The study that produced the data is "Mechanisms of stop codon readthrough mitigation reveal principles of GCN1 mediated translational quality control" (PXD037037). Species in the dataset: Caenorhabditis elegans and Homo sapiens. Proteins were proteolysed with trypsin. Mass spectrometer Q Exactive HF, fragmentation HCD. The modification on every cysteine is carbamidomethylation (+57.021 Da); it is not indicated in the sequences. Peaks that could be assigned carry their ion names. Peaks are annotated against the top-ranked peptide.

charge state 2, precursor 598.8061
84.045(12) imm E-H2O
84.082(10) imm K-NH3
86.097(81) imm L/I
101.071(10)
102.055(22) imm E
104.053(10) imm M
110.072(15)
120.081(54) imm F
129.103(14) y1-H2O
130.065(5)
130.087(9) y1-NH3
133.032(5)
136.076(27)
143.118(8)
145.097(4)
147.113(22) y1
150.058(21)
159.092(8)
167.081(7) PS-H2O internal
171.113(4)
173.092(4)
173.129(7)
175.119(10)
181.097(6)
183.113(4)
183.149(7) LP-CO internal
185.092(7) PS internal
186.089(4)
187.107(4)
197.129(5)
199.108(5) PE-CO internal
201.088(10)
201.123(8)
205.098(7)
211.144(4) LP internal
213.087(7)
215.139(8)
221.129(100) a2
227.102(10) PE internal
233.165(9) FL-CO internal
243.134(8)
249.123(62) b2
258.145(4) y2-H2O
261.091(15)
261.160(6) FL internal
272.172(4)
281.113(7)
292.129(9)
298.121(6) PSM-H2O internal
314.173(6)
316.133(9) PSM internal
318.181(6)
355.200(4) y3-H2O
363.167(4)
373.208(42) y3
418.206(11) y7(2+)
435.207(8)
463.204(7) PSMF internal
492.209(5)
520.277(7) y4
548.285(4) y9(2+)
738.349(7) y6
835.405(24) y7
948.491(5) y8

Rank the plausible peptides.
TFLPSMFPEK (prob. 99%)

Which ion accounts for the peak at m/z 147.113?
What appears at m/z 147.113 is y1, namely the last residue (K), charge 1+.

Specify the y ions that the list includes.
y1, y3, y4, y6, y7, y8 and y9.